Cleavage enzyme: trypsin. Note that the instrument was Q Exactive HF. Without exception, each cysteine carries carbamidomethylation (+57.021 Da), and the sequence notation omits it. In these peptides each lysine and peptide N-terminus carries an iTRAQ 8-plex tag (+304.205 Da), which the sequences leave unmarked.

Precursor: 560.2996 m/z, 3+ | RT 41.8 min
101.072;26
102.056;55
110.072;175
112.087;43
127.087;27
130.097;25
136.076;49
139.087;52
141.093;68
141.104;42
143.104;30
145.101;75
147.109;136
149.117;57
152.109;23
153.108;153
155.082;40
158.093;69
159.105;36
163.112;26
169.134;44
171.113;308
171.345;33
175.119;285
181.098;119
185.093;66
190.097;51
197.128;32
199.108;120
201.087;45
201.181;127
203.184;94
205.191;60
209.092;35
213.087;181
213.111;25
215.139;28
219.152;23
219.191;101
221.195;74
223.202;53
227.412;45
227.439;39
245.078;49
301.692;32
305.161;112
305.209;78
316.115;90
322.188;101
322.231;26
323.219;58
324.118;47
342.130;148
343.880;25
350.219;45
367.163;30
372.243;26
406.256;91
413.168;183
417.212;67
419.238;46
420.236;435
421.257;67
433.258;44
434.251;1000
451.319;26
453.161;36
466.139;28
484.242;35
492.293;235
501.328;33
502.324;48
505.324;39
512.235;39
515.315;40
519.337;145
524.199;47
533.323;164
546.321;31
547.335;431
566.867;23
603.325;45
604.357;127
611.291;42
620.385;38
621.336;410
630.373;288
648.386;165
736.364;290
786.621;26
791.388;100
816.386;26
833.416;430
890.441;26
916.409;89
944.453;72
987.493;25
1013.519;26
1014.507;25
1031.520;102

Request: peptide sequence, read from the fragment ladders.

From precursor m/z 560.2996 and charge 3+, the neutral mass comes to 1677.877 Da.

Reading the y ions from the C-terminus, with water plus a proton (19.018) as the start:
y1 175.119: +156.101 = R
y2 322.188: +147.069 = F
y3 421.257: +99.069 = V
y4 492.293: +71.036 = A
y5 621.336: +129.043 = E
y6 736.364: +115.028 = D
y7 833.416: +97.052 = P
y9 1031.520: +198.104 = a gap that fits P + T (order open)
Delta (MH+ - last y): 647.36 = a stretch of undetermined residues

Series: b; read from: N-terminus; start: a proton (1.007):
b1 434.251: +433.244 = E with the terminal +304.21
b2 547.335: +113.084 = L/I
b3 648.386: +101.051 = T

Reading, N- to C-terminus: ELT{198.104}PDEAVFR (unresolved stretches are given as masses). I and L are not distinguished.

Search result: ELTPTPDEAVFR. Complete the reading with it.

Gap 198.104 -> PT (198.100)
Peptide mass: 1677.888 Da (calculated).

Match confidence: confident
Ion assignments: imm. E at 102.056, imm. R-NH3 at 112.087, y1-NH3 at 158.093, int. AV at 171.113, y1 at 175.119, int. TP-H2O at 181.098, int. PD-CO at 185.093, int. LT-H2O at 197.128, int. TP at 199.108, int. EA at 201.087, int. PD at 213.087, int. LT at 215.139, int. DE at 245.078, y2-NH3 at 305.161, int. DEA at 316.115, y2 at 322.188, int. PDE-H2O at 324.118, int. PDE at 342.130, int. PDEA at 413.168, y7^2 at 417.212, y3 at 421.257, b1 at 434.251, y4 at 492.293, int. PDEAV at 512.235, b2 at 547.335, y5-H2O at 603.325, y5 at 621.336, b3-H2O at 630.373, b3 at 648.386, y6 at 736.364, y7-NH3 at 816.386, y7 at 833.416, y9 at 1031.520